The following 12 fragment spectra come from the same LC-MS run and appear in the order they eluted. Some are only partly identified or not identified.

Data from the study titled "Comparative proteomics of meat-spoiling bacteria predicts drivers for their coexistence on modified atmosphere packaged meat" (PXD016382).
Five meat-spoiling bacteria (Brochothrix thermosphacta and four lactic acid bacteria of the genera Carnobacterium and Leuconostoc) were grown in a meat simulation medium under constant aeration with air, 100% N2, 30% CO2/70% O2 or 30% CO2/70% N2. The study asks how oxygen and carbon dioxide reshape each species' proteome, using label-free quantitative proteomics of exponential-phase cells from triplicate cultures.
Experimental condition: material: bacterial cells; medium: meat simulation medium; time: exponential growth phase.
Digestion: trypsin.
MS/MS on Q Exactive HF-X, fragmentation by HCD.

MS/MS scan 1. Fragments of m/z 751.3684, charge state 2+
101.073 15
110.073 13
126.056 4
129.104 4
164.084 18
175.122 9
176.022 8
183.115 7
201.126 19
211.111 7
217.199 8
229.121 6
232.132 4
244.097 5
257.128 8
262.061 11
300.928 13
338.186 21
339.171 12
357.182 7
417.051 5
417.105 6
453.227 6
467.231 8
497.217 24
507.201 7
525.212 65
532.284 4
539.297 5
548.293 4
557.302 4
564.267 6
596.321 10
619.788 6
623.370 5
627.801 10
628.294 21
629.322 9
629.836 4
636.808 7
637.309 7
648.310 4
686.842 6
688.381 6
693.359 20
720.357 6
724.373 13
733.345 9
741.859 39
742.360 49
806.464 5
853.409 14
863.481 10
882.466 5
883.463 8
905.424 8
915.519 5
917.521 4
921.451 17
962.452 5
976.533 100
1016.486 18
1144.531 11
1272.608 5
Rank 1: EVQQYEKEEYR picked at isotope +1
ID confidence: 99%
Also possible: none
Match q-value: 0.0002
Matched peaks: 175.122: y1 +R; 338.186: y2 +Y; 467.231: y3 +E; 724.373: y5 +KE; 853.409: y6 +E; 1016.486: y7 +Y; 1144.531: y8 +Q; 1272.608: y9 +Q; 636.808: y9²⁺; 229.121: b2 +EV; 357.182: b3 +Q; 648.310: b5 +QY; 453.227: b7²⁺ +EK; 564.267: y8-NH3²⁺; 627.801: y9-H2O²⁺; 628.294: y9-NH3²⁺; 211.111: b2-H2O; 339.171: b3-H2O; 201.126: a2; 741.859: prec-H2O²⁺; 742.360: prec-NH3²⁺; 101.073: Imm-Q; 637.309: y9²⁺ isotope

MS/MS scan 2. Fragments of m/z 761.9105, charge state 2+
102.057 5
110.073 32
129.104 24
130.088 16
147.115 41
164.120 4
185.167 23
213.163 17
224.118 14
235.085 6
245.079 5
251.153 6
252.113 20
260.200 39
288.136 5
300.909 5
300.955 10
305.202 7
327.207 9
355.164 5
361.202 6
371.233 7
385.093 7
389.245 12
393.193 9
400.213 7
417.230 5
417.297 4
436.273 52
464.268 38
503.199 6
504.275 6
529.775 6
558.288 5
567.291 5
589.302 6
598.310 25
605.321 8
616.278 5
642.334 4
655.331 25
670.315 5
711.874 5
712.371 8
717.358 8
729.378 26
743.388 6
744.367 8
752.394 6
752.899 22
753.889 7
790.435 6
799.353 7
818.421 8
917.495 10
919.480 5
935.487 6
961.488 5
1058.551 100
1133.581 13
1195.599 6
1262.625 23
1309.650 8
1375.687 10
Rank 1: VINHPEQVTDELK picked at isotope +1
ID confidence: 99%
Also possible: none
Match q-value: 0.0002
Matched peaks: 147.115: y1 +K; 260.200: y2 +L; 389.245: y3 +E; 504.275: y4 +D; 605.321: y5 +T; 961.488: y8 +EQV; 1058.551: y9 +P; 529.775: y9²⁺; 1195.599: y10 +H; 598.310: y10²⁺; 1309.650: y11 +N; 655.331: y11²⁺; 711.874: y12²⁺ +I; 213.163: b2 +VI; 327.207: b3 +N; 464.268: b4 +H; 818.421: b7 +PEQ; 917.495: b8 +V; 1133.581: b10 +TD; 567.291: b10²⁺; 1262.625: b11 +E; 1375.687: b12 +L; 129.104: y1-H2O; 130.088: y1-NH3; 371.233: y3-H2O; 589.302: y10-H2O²⁺; 558.288: b10-H2O²⁺; 185.167: a2; 436.273: a4; 790.435: a7; 752.394: prec-H2O²⁺; 752.899: prec-NH3²⁺; 224.118: int(NH-CO); 245.079: int(DE); 252.113: int(NH); 355.164: int(PEQ); 670.315: int(PEQVTD); 102.057: Imm-E; 110.073: Imm-H; 712.371: y12²⁺ isotope

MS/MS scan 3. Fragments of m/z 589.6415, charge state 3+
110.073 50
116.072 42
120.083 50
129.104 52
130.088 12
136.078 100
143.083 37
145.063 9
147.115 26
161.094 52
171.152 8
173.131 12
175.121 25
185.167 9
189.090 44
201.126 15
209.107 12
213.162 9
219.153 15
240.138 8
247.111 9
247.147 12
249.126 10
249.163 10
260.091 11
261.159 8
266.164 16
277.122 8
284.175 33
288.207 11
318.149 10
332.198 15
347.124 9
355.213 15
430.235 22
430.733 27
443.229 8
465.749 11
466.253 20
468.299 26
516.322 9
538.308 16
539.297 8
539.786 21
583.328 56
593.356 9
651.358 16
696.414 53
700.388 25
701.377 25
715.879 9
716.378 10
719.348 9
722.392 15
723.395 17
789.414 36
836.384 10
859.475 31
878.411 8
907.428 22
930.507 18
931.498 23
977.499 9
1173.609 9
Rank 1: STFEKDQAYLDLAHK picked at isotope +1
ID confidence: 99%
Also possible: none
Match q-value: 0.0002
Matched peaks: 147.115: y1 +K; 284.175: y2 +H; 355.213: y3 +A; 468.299: y4 +L; 583.328: y5 +D; 696.414: y6 +L; 859.475: y7 +Y; 930.507: y8 +A; 1173.609: y10 +DQ; 651.358: y11²⁺ +K; 715.879: y12²⁺ +E; 789.414: y13²⁺ +F; 189.090: b2 +ST; 836.384: b7; 907.428: b8 +A; 129.104: y1-H2O; 130.088: y1-NH3; 266.164: y2-H2O; 318.149: b3-H2O; 161.094: a2; 209.107: int(AH); 249.126: int(TF); 277.122: int(FE); 443.229: int(KDQA); 110.073: Imm-H; 120.083: Imm-F; 136.078: Imm-Y; 716.378: y12²⁺ isotope

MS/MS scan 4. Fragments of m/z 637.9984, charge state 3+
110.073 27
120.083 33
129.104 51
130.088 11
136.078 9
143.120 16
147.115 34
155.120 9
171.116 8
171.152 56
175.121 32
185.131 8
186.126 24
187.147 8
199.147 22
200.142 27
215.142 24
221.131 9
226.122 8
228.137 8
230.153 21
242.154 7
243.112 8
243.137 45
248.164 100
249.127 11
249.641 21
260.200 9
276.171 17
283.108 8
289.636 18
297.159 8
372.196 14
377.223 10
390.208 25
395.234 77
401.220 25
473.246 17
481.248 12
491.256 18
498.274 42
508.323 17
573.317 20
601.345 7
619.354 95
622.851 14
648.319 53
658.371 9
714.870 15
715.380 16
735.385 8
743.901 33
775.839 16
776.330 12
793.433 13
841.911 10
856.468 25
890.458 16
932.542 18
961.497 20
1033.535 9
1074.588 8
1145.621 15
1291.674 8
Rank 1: NET(-h2o)VGNAVALANKPNFDR
ID confidence: 55%
Also possible: NE(-h2o)TVGNAVALANKPNFDR 35%
Positional isomers that this scan does not fully resolve.
Matched peaks (first sequence): 175.121: y1 +R; 648.319: y5; 890.458: y7 +NK; 961.497: y8 +A; 481.248: y8²⁺; 1074.588: y9 +L; 1145.621: y10 +A; 573.317: y10²⁺; 622.851: y11²⁺ +V; 658.371: y12²⁺ +A; 715.380: y13²⁺ +N; 743.901: y14²⁺ +G; 793.433: y15²⁺ +V; 735.385: y14-NH3²⁺; 242.154: int(AVA); 243.112: int(GNA); 120.083: Imm-F

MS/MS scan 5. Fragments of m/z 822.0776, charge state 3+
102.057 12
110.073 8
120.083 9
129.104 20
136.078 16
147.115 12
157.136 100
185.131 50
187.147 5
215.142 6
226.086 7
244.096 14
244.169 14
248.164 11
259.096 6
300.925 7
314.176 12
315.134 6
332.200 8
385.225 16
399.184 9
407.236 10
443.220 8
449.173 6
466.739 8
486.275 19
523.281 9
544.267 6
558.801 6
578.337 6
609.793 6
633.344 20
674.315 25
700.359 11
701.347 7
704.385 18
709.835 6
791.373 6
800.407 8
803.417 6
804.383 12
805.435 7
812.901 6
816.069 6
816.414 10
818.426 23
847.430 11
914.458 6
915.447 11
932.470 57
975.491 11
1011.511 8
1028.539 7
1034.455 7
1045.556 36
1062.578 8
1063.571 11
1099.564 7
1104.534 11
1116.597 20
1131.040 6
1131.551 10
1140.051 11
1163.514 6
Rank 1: AIEEKEFQENEALNNAFTHTK picked at isotope +1
ID confidence: 99%
Also possible: none
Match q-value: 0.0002
Matched peaks: 147.115: y1 +K; 248.164: y2 +T; 385.225: y3 +H; 486.275: y4 +T; 633.344: y5 +F; 704.385: y6 +A; 818.426: y7 +N; 932.470: y8 +N; 466.739: y8²⁺; 1045.556: y9 +L; 523.281: y9²⁺; 1116.597: y10 +A; 558.801: y10²⁺; 1140.051: y19²⁺; 185.131: b2 +AI; 314.176: b3 +E; 443.220: b4 +E; 700.359: b6 +KE; 847.430: b7 +F; 975.491: b8 +Q; 1104.534: b9 +E; 609.793: b10²⁺ +N; 674.315: b11²⁺ +E; 709.835: b12²⁺ +A; 129.104: y1-H2O; 914.458: y8-H2O; 915.447: y8-NH3; 1028.539: y9-NH3; 1099.564: y10-NH3; 1131.040: y19-H2O²⁺; 157.136: a2; 816.069: prec-NH3³⁺; 226.086: int(EN-H2O); 244.096: int(EN); 259.096: int(EE); 315.134: int(NEA); 102.057: Imm-E; 110.073: Imm-H; 120.083: Imm-F; 1131.551: y19-H2O²⁺ isotope

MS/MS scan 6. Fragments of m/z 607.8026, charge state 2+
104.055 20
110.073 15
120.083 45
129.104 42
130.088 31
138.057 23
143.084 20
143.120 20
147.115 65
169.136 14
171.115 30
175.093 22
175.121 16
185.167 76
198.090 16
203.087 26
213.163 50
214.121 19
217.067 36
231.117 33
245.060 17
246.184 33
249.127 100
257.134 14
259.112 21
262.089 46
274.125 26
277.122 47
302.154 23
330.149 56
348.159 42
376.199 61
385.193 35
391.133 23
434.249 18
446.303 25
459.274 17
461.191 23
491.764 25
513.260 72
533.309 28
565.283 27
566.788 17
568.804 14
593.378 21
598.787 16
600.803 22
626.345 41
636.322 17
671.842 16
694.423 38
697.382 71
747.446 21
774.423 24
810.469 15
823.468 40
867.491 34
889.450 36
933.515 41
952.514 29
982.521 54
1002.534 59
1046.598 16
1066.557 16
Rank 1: M(ox)NEETFSLVK picked at isotope +1
ID confidence: 99%
Also possible: none
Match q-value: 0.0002
Matched peaks: 147.115: y1 +K; 246.184: y2 +V; 446.303: y4 +SL; 593.378: y5 +F; 694.423: y6 +T; 823.468: y7 +E; 952.514: y8 +E; 1066.557: y9 +N; 262.089: b2 +M(ox)N; 391.133: b3 +E; 129.104: y1-H2O; 130.088: y1-NH3; 198.090: b2-CH4SO; 245.060: b2-NH3; 598.787: prec-NH3²⁺; 104.055: Imm-M; 120.083: Imm-F

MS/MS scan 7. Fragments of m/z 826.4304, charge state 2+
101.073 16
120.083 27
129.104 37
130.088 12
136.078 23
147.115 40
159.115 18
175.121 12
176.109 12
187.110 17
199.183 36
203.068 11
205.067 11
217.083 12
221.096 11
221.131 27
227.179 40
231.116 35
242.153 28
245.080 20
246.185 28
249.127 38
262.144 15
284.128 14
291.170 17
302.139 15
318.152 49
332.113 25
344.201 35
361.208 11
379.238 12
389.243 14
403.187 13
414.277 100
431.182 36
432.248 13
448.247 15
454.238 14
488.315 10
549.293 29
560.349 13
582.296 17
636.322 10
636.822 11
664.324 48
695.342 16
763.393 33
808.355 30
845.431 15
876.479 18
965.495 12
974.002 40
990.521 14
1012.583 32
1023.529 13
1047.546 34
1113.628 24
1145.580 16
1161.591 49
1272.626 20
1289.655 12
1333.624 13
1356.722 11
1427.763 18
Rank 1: FTLQNGNLVDTSDVK picked at isotope +1
ID confidence: 98%
Also possible: none
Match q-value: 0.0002
Matched peaks: 147.115: y1 +K; 246.185: y2 +V; 448.247: y4 +SD; 549.293: y5 +T; 664.324: y6 +D; 763.393: y7 +V; 876.479: y8 +L; 990.521: y9 +N; 1047.546: y10 +G; 1161.591: y11 +N; 1289.655: y12 +Q; 249.127: b2 +FT; 129.104: y1-H2O; 130.088: y1-NH3; 636.322: y12-H2O²⁺; 636.822: y12-NH3²⁺; 231.116: b2-H2O; 344.201: b3-H2O; 221.131: a2; 284.128: int(SDV-H2O); 302.139: int(SDV); 403.187: int(VDTS); 101.073: Imm-Q; 120.083: Imm-F

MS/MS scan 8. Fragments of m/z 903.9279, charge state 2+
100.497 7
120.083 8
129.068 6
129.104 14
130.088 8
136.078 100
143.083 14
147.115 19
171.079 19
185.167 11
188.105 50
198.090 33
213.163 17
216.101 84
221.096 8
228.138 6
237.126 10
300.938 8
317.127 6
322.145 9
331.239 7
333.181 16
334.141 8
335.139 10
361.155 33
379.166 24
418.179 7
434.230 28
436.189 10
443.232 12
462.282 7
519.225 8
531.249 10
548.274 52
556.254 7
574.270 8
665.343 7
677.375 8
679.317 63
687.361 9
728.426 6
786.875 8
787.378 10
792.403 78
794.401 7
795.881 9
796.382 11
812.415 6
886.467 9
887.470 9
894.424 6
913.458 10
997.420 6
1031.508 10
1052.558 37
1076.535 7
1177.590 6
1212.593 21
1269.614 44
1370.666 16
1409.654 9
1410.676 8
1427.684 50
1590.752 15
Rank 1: NTYGTGC(cam)FILMNTGEK picked at isotope +1
ID confidence: 99%
Also possible: none
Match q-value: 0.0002
Matched peaks: 147.115: y1 +K; 333.181: y3 +GE; 434.230: y4 +T; 548.274: y5 +N; 679.317: y6 +M; 792.403: y7 +L; 1052.558: y9 +FI; 1212.593: y10 +C(cam); 1269.614: y11 +G; 1370.666: y12 +T; 1427.684: y13 +G; 1590.752: y14 +Y; 795.881: y14²⁺; 216.101: b2 +NT; 379.166: b3 +Y; 436.189: b4 +G; 129.104: y1-H2O; 130.088: y1-NH3; 531.249: y5-NH3; 887.470: y8-H2O; 786.875: y14-H2O²⁺; 198.090: b2-H2O; 361.155: b3-H2O; 418.179: b4-H2O; 519.225: b5-H2O; 997.420: b9-NH3; 188.105: a2; 894.424: prec-H2O²⁺; 221.096: int(YG); 322.145: int(TYG); 120.083: Imm-F; 136.078: Imm-Y; 787.378: y14-H2O²⁺ isotope; 796.382: y14²⁺ isotope

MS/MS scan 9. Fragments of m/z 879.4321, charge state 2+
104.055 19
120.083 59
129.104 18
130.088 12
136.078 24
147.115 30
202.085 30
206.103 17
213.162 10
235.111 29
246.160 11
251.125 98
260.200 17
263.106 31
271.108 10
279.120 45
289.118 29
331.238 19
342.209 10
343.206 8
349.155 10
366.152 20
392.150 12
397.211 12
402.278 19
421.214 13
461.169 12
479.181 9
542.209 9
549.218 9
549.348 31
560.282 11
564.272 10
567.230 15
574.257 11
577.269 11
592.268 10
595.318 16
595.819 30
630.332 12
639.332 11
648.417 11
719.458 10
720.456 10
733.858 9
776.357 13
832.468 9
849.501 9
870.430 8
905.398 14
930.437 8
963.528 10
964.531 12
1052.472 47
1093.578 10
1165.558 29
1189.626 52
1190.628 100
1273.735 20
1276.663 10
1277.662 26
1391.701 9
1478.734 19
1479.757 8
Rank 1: MFSNSPEDEAVFAALK picked at isotope +2
ID confidence: 99%
Also possible: none
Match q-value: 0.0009
Matched peaks: 147.115: y1 +K; 260.200: y2 +L; 331.238: y3 +A; 402.278: y4 +A; 549.348: y5 +F; 648.417: y6 +V; 719.458: y7 +A; 963.528: y9 +DE; 1189.626: y11 +PE; 595.318: y11²⁺; 1276.663: y12 +S; 279.120: b2 +MF; 366.152: b3 +S; 567.230: b5 +NS; 129.104: y1-H2O; 130.088: y1-NH3; 549.218: b5-H2O; 251.125: a2; 271.108: int(SNS-H2O); 289.118: int(SNS); 349.155: int(FSN); 104.055: Imm-M; 120.083: Imm-F; 595.819: y11²⁺ isotope; 720.456: y7 isotope; 964.531: y9 isotope; 1190.628: y11 isotope; 1277.662: y12 isotope

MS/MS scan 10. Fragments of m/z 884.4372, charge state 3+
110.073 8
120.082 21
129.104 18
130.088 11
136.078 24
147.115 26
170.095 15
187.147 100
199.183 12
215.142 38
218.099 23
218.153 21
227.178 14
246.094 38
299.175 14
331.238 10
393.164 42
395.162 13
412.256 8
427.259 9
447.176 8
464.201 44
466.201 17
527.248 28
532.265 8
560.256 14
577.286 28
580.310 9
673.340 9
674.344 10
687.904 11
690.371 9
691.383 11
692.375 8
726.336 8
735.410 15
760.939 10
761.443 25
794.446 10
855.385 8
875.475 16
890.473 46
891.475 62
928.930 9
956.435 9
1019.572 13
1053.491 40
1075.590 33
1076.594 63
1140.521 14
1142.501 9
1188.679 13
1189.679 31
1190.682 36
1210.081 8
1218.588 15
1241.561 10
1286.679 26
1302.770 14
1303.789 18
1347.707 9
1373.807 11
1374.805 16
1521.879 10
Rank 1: TLESLLHPGLNGDYSPTEMSMMVK picked at isotope +1
ID confidence: 90%
Also possible: none
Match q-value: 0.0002
Matched peaks: 147.115: y1 +K; 726.336: y6; 855.385: y7 +E; 956.435: y8 +T; 1053.491: y9 +P; 527.248: y9²⁺; 1140.521: y10 +S; 928.930: y17²⁺; 1218.588: y22²⁺; 215.142: b2 +TL; 794.446: b7; 1347.707: b13; 129.104: y1-H2O; 130.088: y1-NH3; 577.286: y5-H2O; 1210.081: y22-NH3²⁺; 187.147: a2; 110.073: Imm-H; 136.078: Imm-Y

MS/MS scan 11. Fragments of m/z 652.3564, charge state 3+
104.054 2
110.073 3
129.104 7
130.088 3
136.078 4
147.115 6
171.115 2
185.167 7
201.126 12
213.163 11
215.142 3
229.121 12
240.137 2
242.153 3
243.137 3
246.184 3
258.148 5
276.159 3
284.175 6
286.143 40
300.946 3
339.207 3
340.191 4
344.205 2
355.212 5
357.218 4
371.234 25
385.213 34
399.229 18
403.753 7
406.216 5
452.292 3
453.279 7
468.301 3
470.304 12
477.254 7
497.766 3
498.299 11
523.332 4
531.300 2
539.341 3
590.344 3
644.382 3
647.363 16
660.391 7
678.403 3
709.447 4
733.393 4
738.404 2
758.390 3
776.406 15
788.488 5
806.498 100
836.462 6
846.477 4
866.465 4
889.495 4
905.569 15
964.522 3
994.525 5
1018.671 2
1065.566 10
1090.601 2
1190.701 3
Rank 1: SMVGHLLGAAGAIEGIAC(cam)VK picked at isotope +1
ID confidence: 99%
Also possible: none
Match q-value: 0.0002
Matched peaks: 147.115: y1 +K; 246.184: y2 +V; 406.216: y3 +C(cam); 477.254: y4 +A; 590.344: y5 +I; 647.363: y6 +G; 776.406: y7 +E; 889.495: y8 +I; 738.404: b7; 866.465: b9 +GA; 994.525: b11 +AG; 497.766: b11²⁺; 1065.566: b12 +A; 129.104: y1-H2O; 130.088: y1-NH3; 758.390: y7-H2O; 104.054: Imm-M; 110.073: Imm-H

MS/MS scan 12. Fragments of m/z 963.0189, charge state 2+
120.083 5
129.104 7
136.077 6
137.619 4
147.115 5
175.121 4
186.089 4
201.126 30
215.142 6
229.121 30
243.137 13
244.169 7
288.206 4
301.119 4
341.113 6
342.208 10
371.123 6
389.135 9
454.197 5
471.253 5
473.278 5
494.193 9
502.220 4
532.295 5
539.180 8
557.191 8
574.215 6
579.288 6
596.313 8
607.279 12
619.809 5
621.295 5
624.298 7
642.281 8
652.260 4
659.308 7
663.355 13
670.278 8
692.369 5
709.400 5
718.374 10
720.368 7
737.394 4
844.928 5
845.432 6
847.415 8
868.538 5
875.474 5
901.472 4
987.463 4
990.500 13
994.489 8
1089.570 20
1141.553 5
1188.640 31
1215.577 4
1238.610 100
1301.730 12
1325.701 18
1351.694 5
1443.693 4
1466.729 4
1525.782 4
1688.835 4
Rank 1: VAEN(-nh3)NLIVVDALNFDAPK
ID confidence: 20%
Also possible: VAENN(-nh3)LIVVDALNFDAPK 20%; something else 60%
Positional isomers that this scan does not fully resolve.
Matched peaks (first sequence): 147.115: y1 +K; 244.169: y2 +P; 875.474: y8; 990.500: y9 +D; 1089.570: y10 +V; 1188.640: y11 +V; 1301.730: y12 +I; 737.394: b7; 129.104: y1-H2O; 494.193: b5-NH3; 607.279: b6-NH3; 720.368: b7-NH3; 709.400: a7; 341.113: int(EN(-nh3)N); 454.197: int(EN(-nh3)NL); 120.083: Imm-F